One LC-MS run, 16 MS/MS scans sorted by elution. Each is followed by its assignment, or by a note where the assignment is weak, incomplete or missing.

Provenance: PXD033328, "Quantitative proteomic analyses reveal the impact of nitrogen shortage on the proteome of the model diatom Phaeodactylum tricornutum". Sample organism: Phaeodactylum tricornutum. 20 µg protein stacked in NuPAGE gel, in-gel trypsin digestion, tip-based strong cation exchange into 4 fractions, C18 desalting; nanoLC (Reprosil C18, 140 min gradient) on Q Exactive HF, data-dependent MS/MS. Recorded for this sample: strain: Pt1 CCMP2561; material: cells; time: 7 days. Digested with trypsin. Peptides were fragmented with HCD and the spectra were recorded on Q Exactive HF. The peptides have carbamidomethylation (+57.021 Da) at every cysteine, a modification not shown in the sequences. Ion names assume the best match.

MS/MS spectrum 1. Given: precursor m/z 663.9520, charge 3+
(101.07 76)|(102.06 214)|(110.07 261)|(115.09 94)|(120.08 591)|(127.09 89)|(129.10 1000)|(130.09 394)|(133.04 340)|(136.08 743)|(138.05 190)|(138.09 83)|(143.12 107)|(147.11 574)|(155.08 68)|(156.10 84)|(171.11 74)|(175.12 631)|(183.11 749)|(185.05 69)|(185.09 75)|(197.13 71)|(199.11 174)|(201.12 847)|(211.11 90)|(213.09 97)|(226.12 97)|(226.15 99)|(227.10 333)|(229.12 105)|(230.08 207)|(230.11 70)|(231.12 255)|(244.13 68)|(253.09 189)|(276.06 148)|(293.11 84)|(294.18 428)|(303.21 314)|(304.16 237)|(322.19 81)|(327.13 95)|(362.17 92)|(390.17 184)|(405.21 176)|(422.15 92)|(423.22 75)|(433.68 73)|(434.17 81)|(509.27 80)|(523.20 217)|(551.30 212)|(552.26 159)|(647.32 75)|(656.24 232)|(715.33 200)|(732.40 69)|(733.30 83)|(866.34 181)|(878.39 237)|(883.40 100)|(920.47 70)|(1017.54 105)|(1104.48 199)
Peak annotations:
y1: 147.11
y2: 294.18
y3: 423.22
y4: 552.26
y5: 715.33
y6: 878.39
y8: 1104.48
b2: 229.12
y1-18: 129.10
y1-17: 130.09
y3-18: 405.21
b2-18: 211.11
b7-18: 866.34
b7-18(2+): 433.68
a1: 102.06
a2: 201.12
internal DP-28: 185.09
internal PE-28: 199.11
internal DP: 213.09
internal PE: 227.10
internal DK: 244.13
internal HD: 253.09
internal CD: 276.06
internal EY: 293.11
internal PEY: 390.17
internal YEE: 422.15
imm. H: 110.07
imm. F: 120.08
imm. C(cam): 133.04
imm. Y: 136.08
b7-18(2+) 13C: 434.17
Plausible peptides: {"EVCDKHDPEYYEEFK selected as M+2": "almost certain"}
Formula: C88H122N20O31S
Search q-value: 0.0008
Protein match: coproporphyrinogen oxidase (PTTT1_LOCUS49914, A0A8J9T6A5)

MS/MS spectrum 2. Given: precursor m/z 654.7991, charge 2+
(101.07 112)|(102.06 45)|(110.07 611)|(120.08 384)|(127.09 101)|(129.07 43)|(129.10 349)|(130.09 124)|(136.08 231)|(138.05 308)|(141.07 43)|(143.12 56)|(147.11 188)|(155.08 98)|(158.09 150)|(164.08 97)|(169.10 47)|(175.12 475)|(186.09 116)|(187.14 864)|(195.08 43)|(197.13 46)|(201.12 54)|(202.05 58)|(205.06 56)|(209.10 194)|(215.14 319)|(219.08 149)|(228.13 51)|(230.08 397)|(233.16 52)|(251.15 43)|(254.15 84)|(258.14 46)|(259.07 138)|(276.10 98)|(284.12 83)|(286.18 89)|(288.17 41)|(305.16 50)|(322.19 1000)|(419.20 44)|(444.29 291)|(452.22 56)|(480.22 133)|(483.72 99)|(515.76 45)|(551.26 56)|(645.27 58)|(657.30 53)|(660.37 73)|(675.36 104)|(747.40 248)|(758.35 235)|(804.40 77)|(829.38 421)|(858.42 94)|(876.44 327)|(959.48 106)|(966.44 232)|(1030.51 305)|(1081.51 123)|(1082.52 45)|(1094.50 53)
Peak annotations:
y1: 175.12
y2: 322.19
y5: 657.30
y6: 758.35
y7: 829.38
y8: 966.44
y8(2+): 483.72
b2: 230.08
b4: 480.22
b5: 551.26
y1-17: 158.09
y2-17: 305.16
a4: 452.22
internal HA: 209.10
internal IH: 251.15
imm. H: 110.07
imm. F: 120.08
imm. Y: 136.08
Plausible peptides: {"NN[Deamidated]IHATYGDFR": "about even", "N[Deamidated]NIHATYGDFR": "about even"}
The peaks do not settle the modification site.
Protein match: FAD/NAD(P)-binding domain-containing protein (PTTT1_LOCUS10684, A0A8J9TGN5)

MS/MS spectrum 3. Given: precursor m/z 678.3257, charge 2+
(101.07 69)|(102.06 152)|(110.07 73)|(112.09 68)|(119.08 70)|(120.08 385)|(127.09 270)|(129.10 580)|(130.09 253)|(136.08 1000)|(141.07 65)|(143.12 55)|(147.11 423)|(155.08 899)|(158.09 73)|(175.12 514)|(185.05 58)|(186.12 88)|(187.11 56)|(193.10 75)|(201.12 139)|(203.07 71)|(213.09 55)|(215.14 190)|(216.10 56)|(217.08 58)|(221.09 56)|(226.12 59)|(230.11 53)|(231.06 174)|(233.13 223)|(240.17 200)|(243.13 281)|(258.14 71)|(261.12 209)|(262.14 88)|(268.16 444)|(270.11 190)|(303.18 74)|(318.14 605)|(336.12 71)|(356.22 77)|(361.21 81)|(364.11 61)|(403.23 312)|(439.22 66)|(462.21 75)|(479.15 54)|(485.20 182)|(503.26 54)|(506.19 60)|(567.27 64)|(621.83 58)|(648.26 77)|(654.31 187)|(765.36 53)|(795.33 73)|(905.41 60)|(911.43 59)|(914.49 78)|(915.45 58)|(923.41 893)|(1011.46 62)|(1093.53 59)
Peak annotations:
y1: 147.11
y3: 439.22
y4: 567.27
y5: 654.31
y8: 923.41
y8(2+): 462.21
b2: 261.12
b3: 318.14
y1-18: 129.10
y1-17: 130.09
y2-18: 258.14
a2: 233.13
internal PGL: 268.16
internal PGD: 270.11
internal PGDSQ: 485.20
internal PGDSQY: 648.26
imm. Q: 101.07
imm. E: 102.06
imm. Y: 136.08
Plausible peptides: {"YPGLPGDSQYEK selected as M+2": "almost certain"}
Formula: C61H88N14O21
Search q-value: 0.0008
Protein match: O-acetylhomoserine (PHATRDRAFT_50964, B7G117)

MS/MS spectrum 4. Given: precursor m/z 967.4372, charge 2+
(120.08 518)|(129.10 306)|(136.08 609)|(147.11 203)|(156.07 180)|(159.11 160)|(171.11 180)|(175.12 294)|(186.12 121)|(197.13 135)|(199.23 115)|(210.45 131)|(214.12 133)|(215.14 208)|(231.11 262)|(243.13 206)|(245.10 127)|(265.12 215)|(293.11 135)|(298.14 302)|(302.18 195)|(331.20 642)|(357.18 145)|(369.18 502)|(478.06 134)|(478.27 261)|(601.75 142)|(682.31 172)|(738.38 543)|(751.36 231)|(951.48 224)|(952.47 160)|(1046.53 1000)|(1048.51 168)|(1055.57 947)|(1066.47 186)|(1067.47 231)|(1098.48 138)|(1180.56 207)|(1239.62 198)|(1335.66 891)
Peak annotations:
y1: 147.11
y3: 331.20
y4: 478.27
y7: 751.36
b2: 293.11
y1-18: 129.10
a2: 265.12
imm. F: 120.08
imm. Y: 136.08
Plausible peptides: {"YEGQSSGTVCLGTDFPSK selected as M+1": "more likely than not"}

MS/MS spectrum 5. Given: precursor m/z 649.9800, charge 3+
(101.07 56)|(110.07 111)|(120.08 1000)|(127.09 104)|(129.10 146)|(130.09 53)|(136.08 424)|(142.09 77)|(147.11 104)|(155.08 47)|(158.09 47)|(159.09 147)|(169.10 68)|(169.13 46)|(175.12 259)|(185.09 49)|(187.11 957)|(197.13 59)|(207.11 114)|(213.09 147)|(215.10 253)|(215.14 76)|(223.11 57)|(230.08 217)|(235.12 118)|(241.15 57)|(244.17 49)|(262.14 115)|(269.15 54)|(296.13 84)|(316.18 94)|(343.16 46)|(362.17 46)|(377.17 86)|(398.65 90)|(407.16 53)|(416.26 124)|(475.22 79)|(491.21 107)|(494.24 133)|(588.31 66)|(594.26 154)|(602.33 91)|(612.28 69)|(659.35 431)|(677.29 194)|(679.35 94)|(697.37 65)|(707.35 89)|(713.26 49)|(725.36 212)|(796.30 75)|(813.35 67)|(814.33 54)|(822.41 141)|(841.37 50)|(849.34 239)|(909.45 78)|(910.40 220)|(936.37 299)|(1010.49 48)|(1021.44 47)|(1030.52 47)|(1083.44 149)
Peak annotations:
y1: 175.12
y4: 416.26
y6: 602.33
y7: 659.35
y9: 909.45
y10: 1010.49
b2: 235.12
b5: 612.28
b6: 725.36
b7: 822.41
y1-17: 158.09
b3-18: 316.18
b5-18: 594.26
b6-18: 707.35
a6: 697.37
internal YGGE: 407.16
internal PVYD: 475.22
imm. H: 110.07
imm. Y: 136.08
Plausible peptides: {"HPVYDIPDTSYGGEAGLR selected as M+1": "almost certain"}
Formula: C86H127N23O29
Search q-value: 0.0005
Protein match: O-acetylhomoserine (PHATRDRAFT_50964, B7G117)

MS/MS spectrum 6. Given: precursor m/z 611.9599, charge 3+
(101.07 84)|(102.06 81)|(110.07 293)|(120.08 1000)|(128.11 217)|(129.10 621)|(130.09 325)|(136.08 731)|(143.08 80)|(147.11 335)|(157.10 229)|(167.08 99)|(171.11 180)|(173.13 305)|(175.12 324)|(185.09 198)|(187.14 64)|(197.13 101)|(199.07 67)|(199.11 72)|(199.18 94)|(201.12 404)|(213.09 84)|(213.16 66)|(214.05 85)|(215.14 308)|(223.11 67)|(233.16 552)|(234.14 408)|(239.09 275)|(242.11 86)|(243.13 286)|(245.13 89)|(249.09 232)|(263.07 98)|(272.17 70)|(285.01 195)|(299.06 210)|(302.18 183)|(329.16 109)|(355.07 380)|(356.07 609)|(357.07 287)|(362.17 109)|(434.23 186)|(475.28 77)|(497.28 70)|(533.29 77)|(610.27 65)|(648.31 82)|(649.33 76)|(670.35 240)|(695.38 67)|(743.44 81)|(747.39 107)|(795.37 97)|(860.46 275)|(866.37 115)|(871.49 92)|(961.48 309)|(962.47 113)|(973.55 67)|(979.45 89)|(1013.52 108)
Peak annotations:
y1: 147.11
y2: 234.14
y4: 434.23
y5: 533.29
y6: 670.35
y9: 1013.52
b2: 201.12
y1-18: 129.10
y1-17: 130.09
a2: 173.13
imm. E: 102.06
imm. H: 110.07
Plausible peptides: {"VTM[Oxidation]DDLETEIHVAESK selected as M+1": "highly likely"}
Formula: C76H125N19O31S
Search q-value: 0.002
Protein match: Uncharacterized protein (PHATRDRAFT_36211, B7G0P8)

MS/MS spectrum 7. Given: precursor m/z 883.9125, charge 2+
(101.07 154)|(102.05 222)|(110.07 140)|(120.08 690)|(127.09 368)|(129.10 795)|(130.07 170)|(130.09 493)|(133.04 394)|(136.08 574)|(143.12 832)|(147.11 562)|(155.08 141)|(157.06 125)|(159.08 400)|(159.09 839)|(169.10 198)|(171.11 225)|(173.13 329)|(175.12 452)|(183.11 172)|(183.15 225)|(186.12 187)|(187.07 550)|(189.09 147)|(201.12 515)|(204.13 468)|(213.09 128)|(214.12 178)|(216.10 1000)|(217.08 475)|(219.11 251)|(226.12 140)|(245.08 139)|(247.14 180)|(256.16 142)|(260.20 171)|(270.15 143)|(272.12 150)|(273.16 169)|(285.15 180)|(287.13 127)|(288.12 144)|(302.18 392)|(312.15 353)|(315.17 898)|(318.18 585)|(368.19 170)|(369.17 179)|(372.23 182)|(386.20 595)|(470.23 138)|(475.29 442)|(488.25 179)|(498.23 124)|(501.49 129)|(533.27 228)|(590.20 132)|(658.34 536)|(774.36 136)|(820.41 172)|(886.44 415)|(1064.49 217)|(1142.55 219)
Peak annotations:
y1: 147.11
y2: 260.20
y4: 475.29
y7: 820.41
y9: 1064.49
b2: 201.12
y1-18: 129.10
y1-17: 130.09
b2-18: 183.11
b3-18: 312.15
a2: 173.13
imm. Q: 101.07
imm. E: 102.05
Plausible peptides: {"ISEADSVEDDMVSQIK selected as M+1": "highly likely"}
Formula: C72H120N18O31S
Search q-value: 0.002
Protein match: SAP domain-containing protein (PHATRDRAFT_43037, B7FQE7)

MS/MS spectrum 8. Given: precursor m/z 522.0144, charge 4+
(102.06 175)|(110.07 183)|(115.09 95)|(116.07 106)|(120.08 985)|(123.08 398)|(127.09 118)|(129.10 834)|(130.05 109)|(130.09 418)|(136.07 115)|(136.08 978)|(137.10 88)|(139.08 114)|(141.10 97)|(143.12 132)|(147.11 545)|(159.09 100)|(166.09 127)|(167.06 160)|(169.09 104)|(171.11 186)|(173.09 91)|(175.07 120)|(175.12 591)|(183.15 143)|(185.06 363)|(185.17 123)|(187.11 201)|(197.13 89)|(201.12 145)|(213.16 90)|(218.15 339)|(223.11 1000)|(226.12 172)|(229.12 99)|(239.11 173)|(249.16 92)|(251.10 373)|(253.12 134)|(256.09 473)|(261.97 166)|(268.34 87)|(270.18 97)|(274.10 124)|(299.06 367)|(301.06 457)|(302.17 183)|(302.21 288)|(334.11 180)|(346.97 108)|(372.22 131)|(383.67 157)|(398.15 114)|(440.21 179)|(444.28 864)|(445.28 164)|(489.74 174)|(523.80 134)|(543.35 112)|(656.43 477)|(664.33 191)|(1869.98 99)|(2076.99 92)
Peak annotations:
y1: 147.11
y2: 218.15
y6: 664.33
b2: 239.11
b4(2+): 229.12
b7(2+): 383.67
b8(2+): 440.21
b9(2+): 489.74
y1-18: 129.10
y1-17: 130.09
y2-17: 201.12
internal GIV: 270.18
internal SMD: 334.11
imm. H: 110.07
imm. F: 120.08
Plausible peptides: {"THFADHGIVIDNVSMDIAK selected as M+2": "highly likely"}
Formula: C91H143N25O29S
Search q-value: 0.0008
Protein match: Dihydrolipoyl dehydrogenase (DLDH, B7FVM3)

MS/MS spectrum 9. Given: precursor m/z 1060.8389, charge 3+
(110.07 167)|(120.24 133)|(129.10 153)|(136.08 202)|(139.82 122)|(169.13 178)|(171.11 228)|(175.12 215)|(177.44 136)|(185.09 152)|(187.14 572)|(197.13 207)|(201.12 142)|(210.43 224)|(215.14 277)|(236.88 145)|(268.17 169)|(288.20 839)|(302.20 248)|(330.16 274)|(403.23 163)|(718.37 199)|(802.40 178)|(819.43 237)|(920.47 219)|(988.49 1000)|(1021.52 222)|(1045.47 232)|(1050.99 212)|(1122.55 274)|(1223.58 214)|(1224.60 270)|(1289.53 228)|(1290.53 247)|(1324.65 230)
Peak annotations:
y1: 175.12
y2: 288.20
y3: 403.23
y6: 718.37
y7: 819.43
y8: 920.47
y9: 1021.52
y10: 1122.55
y12: 1324.65
b12: 1289.53
y7-17: 802.40
imm. H: 110.07
b12 13C: 1290.53
Plausible peptides: {"DEPNNDPHADALPVAPTTTTTTTTSLDDLR selected as M+1": "highly likely"}
Formula: C132H211N37O54
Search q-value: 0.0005
Protein match: Uncharacterized protein (PTTT1_LOCUS40116, A0A8J9X6Z6)

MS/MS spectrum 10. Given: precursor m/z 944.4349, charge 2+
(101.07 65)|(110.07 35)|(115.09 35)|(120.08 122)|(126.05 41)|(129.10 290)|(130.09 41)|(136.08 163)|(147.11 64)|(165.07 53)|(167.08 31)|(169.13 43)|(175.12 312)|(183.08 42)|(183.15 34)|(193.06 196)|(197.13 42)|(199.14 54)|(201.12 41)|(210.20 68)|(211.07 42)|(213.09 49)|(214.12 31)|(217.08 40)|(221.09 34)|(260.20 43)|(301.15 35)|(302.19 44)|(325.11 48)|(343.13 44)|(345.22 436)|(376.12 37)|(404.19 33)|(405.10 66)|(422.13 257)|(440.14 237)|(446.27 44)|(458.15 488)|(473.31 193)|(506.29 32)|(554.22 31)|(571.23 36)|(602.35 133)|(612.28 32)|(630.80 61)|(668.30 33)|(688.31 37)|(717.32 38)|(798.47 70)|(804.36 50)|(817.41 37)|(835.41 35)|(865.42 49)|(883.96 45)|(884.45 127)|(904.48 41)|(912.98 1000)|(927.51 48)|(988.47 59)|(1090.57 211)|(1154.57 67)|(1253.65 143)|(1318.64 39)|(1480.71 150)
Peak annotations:
y1: 147.11
y2: 260.20
y5: 473.31
y6: 602.35
y10: 1154.57
b3: 343.13
b4: 458.15
b5: 571.23
y1-18: 129.10
y1-17: 130.09
y8-64: 798.47
y9-64: 927.51
y10-64: 1090.57
y11-64: 1253.65
b2-18: 211.07
b3-18: 325.11
b4-18: 440.14
internal GGV: 214.12
imm. Y: 136.08
Plausible peptides: {"[Acetyl]-EGNDLYYEM[Oxidation]IEGGVIK": "highly likely"}
Formula: C83H126N18O30S
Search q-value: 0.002
Protein match: ATP synthase subunit beta (atpB, B7FS46)

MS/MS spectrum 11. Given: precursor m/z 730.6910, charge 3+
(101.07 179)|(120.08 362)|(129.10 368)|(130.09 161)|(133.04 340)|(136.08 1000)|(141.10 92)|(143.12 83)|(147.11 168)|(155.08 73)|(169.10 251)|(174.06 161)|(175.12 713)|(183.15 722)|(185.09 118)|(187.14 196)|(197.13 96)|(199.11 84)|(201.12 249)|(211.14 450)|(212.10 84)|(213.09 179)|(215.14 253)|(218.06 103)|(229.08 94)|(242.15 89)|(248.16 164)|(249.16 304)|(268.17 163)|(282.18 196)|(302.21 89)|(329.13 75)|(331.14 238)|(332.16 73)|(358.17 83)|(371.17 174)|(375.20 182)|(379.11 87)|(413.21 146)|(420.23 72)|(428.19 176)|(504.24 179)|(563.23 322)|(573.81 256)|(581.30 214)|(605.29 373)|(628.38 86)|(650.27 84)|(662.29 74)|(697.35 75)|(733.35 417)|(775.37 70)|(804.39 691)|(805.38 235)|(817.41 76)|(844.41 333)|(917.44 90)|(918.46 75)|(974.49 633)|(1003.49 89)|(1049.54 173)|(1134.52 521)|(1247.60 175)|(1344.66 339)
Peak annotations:
y1: 175.12
y3: 375.20
y4: 504.24
y5: 605.29
y6: 733.35
y7: 804.39
y9: 974.49
y10: 1134.52
y11: 1247.60
y12: 1344.66
b3: 332.16
b5: 563.23
b8: 844.41
y3-17: 358.17
b3-64: 268.17
internal GLA: 242.15
internal PAL: 282.18
internal ACP: 329.13
internal LCG: 331.14
internal PLC: 371.17
internal M[Oxidation]AC: 379.11
internal PLCG: 428.19
imm. Q: 101.07
imm. C(cam): 133.04
Plausible peptides: {"LAM[Oxidation]ACPALPLCGLAQTEAER selected as M+2": "almost certain"}
Formula: C91H154N26O30S3
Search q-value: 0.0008
Protein match: assimilatory sulfite reductase (ferredoxin) (PHATRDRAFT_24374, B7FRM6)

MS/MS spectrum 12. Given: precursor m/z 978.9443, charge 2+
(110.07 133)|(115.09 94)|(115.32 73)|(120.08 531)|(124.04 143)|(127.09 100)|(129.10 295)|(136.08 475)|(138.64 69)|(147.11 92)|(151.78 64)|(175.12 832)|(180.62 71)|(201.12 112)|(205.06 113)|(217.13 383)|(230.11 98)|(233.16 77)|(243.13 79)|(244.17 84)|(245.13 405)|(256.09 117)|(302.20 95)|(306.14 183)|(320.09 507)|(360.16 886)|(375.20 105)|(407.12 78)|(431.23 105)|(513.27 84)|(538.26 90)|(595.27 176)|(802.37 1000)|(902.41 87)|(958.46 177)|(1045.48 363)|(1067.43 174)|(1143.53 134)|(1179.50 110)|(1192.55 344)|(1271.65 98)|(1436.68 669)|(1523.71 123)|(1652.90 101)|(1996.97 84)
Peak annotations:
y1: 175.12
y7: 802.37
y9: 958.46
y10: 1045.48
y11: 1192.55
y13: 1436.68
y14: 1523.71
b2: 205.06
b3: 320.09
b3-64: 256.09
internal LS: 201.12
internal PF-28: 217.13
internal PF: 245.13
imm. F: 120.08
Plausible peptides: {"GM[Oxidation]DLSPFFSGVPNTAEDR selected as M+1": "almost certain"}
Formula: C84H126N22O30S
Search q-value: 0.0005
Protein match: Glutamate synthase subunit alpha (PTTT1_LOCUS3076, A0A8J9RYG8)

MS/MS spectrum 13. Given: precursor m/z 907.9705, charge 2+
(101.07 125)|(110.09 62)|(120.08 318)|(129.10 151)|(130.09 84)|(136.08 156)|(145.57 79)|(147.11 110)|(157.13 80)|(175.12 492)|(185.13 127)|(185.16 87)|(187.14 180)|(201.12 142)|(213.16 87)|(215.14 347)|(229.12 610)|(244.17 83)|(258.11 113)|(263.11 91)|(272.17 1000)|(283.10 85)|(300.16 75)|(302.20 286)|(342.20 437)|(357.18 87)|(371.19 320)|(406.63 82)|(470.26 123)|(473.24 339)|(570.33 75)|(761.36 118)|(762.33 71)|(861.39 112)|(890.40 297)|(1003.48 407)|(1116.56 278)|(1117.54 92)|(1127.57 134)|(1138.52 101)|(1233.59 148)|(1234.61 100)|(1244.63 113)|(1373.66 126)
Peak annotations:
y1: 175.12
y4: 473.24
y7: 761.36
y8: 890.40
y9: 1003.48
y10: 1116.56
y11: 1244.63
y12: 1373.66
b2: 229.12
b3: 342.20
a2: 201.12
internal VEQ: 357.18
internal EQL: 371.19
internal LVEQ: 470.26
imm. Q: 101.07
Plausible peptides: {"VELVEQLIESSNPSNR selected as M+1": "almost certain"}
Formula: C76H128N22O29
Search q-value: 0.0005
Protein match: Uncharacterized protein (PTTT1_LOCUS46555, A0A8J9T541)

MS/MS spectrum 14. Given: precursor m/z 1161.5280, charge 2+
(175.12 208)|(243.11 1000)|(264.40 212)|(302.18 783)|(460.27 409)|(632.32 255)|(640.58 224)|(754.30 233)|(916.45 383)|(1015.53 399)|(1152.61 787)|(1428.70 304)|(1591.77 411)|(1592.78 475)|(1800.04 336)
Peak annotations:
y1: 175.12
y3: 460.27
y5: 632.32
y8: 916.45
y9: 1015.53
y10: 1152.61
y12: 1428.70
y13: 1591.77
internal NAG: 243.11
y13 13C: 1592.78
Plausible peptides: {"DN[Deamidated]NTGEVYFEHVVNAGDVWR": "less likely", "DNNTGEVYFEHVVNAGDVWR selected as M+1": "less likely", "DNN[Deamidated]TGEVYFEHVVNAGDVWR": "less likely"}
The extra dalton could be deamidation or an isotope peak.
Protein match: Isocitrate dehydrogenase (NADP(+)) (PHATRDRAFT_45017, B7FVA8)

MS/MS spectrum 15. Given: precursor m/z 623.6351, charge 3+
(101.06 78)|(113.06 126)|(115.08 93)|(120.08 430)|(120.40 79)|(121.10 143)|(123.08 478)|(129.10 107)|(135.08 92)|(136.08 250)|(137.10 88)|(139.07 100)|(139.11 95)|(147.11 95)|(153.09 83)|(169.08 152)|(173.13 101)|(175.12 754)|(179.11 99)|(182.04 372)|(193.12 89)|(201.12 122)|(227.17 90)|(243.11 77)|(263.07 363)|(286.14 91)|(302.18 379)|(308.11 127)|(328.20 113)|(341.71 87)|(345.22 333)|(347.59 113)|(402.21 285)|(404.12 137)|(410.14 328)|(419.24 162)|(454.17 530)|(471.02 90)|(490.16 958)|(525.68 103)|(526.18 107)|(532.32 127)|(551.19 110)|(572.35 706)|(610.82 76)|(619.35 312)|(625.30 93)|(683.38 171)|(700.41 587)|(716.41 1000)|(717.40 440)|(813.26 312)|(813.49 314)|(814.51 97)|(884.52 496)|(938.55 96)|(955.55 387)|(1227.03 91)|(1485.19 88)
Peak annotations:
y1: 175.12
y3: 345.22
y5: 572.35
y6: 700.41
y7: 813.49
y8: 884.52
b2: 263.07
b3: 410.14
b6: 813.26
y3-17: 328.20
y6-17: 683.38
y9-17: 938.55
internal DVA: 286.14
internal CQD: 404.12
internal FCQD: 551.19
imm. F: 120.08
Plausible peptides: {"DM[Oxidation]FCQDVAALQNLGIR selected as M+2": "almost certain"}
Formula: C78H127N23O26S2
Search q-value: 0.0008
Protein match: acetylglutamate kinase (PTTT1_LOCUS5746, A0A8J9S0A4)

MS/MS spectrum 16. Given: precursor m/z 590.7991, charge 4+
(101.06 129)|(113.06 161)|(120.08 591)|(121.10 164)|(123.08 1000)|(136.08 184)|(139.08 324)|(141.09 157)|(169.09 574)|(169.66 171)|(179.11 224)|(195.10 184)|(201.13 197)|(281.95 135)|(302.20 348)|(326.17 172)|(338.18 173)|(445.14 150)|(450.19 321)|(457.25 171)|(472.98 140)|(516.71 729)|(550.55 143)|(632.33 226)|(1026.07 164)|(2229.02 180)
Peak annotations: -
Plausible peptides: no reliable match